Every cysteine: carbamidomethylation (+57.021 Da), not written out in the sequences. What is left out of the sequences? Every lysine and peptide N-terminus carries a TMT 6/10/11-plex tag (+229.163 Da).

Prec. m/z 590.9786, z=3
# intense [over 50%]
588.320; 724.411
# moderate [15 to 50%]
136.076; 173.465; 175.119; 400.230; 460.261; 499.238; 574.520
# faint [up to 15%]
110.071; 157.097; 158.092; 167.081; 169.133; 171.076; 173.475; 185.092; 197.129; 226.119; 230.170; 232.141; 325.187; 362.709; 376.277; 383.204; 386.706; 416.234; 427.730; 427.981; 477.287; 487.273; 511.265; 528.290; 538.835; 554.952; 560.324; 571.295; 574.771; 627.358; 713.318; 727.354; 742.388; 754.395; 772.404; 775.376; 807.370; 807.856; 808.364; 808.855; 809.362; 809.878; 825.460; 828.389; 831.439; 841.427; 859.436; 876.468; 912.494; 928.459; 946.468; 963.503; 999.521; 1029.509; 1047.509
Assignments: 175.119 -> y1 +R, 232.141 -> y2 +G, 400.230 -> y4 +PA, 528.290 -> y5 +Q, 627.358 -> y6 +V, 724.411 -> y7 +P, 362.709 -> y7 2+, 825.460 -> y8 +T, 912.494 -> y9 +S, 999.521 -> y10 +S, 460.261 -> b2 +TE, 588.320 -> b3 +Q, 772.404 -> b5 +PS, 859.436 -> b6 +S, 946.468 -> b7 +S, 1047.509 -> b8 +T, 158.092 -> y1-NH3, 383.204 -> y4-NH3, 511.265 -> y5-NH3, 571.295 -> b3-NH3, 754.395 -> b5-H2O, 841.427 -> b6-H2O, 928.459 -> b7-H2O, 1029.509 -> b8-H2O, 560.324 -> a3, 831.439 -> a6, 157.097 -> internal-PS-CO, 167.081 -> internal-PS-H2O, 169.133 -> internal-PV-CO, 185.092 -> internal-PS, 197.129 -> internal-PV, 226.119 -> internal-QP, 325.187 -> internal-PVQ, 230.170 -> tag ion
Match: TEQPSSSTPVQPAGR
Probability: 99%
Modified residues: only the fixed ones | Molecular formula: C71[13C]4H124N21[15N]O27 | Monoisotopic mass: 1769.9111 Da | From protein: diacylglycerol O-acyltransferase (CTHT_0009330, G0S0A5) | Residues: 140-154 | Observed mass: 1769.914 Da | Residues the ladder does not order: T1-E2, P4-S5, P12-A13

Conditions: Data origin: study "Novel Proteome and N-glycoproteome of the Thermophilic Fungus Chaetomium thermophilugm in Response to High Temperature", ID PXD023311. The sample was obtained from Thermochaetoides thermophila. Recorded for this sample: strain: CGMCC 3.17990; material: mycelium; medium: CCM medium; time: 3 days growth; temperature: 30, 50 and 55 °C mixed in one TMT set; fraction: 4. Protein digestion was performed with trypsin. Spectra from Q Exactive Plus, fragmentation method HCD.